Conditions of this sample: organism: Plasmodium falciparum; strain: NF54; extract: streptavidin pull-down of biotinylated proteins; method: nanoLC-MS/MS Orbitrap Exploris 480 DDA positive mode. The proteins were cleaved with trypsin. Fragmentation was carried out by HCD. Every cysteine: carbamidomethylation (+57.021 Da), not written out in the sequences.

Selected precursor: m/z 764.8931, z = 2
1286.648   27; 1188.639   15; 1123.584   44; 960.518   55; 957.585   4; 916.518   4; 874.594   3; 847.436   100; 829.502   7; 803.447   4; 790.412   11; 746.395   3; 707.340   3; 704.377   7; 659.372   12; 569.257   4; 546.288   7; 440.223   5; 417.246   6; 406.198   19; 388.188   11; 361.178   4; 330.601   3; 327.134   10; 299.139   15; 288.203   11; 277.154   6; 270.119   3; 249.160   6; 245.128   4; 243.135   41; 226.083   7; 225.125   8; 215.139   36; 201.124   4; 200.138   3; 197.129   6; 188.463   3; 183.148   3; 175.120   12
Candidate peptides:
  ELYYLGMIEELR (99%)
Mods: none
Elemental formula: C70H109N15O21S
Theoretical neutral mass: 1527.7643 Da
Error: +4.8 ppm
Explained intensity: 82%
Backbone bonds with an ion: 10 of 11
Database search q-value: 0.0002
Order taken from the database: E1-L2
Matched peaks:
1286.648   27 [y10+]; 1188.639   15 [none]; 1123.584   44 [y9+]; 960.518   55 [y8+]; 957.585   4 [none]; 916.518   4 [none]; 874.594   3 [none]; 847.436   100 [y7+]; 829.502   7 [none]; 803.447   4 [none]; 790.412   11 [y6+]; 746.395   3 [none]; 707.340   3 [none]; 704.377   7 [none]; 659.372   12 [y5+]; 569.257   4 [b4+]; 546.288   7 [y4+]; 440.223   5 [none]; 417.246   6 [y3+]; 406.198   19 [b3+]; 388.188   11 [b3-H2O+]; 361.178   4 [none]; 330.601   3 [none]; 327.134   10 [internal YY]; 299.139   15 [internal YY-CO]; 288.203   11 [y2+]; 277.154   6 [internal LY]; 270.119   3 [none]; 249.160   6 [internal LY-CO]; 245.128   4 [none]; 243.135   41 [b2+]; 226.083   7 [none]; 225.125   8 [b2-H2O+]; 215.139   36 [a2+]; 201.124   4 [none]; 200.138   3 [none]; 197.129   6 [none]; 188.463   3 [none]; 183.148   3 [none]; 175.120   12 [y1+]